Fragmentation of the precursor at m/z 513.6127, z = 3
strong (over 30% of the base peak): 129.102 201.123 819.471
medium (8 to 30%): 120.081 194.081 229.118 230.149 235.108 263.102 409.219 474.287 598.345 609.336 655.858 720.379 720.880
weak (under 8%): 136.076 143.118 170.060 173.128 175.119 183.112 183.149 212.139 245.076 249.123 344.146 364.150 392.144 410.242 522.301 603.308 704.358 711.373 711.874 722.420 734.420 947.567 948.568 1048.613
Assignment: VEDFTKPLSLSFR - 0.99
Mods: none; Elemental formula: C71H111N17O21; Monoisotopic mass: 1537.8140 Da; Cleavages seen: 10 of 12; Order taken from the database: V1-E2, S11-F12
Assigned peaks: {"120.081": "imm(F)", "175.119": "y1", "201.123": "a2", "212.139": "int(TK-H2O)", "229.118": "b2", "230.149": "int(TK)", "235.108": "int(SF)", "245.076": "int(ED)", "249.123": "int(FT)", "263.102": "int(DF)", "344.146": "b3", "364.150": "int(DFT)", "392.144": "int(EDF)", "409.219": "y3", "410.242": "y7^2", "474.287": "y8^2", "522.301": "y4", "598.345": "y10^2", "609.336": "y5", "655.858": "y11^2", "711.373": "y12-H2O^2", "711.874": "y12-H2O^2 13C", "722.420": "y6", "819.471": "y7", "947.567": "y8", "948.568": "y8 13C", "1048.613": "y9"}

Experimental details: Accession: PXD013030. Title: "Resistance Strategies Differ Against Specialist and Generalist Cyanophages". The sample: organism: Synechococcus; treatment: cyanophage infection. For digestion, trypsin was used. Fragmentation: HCD; instrument: Q Exactive.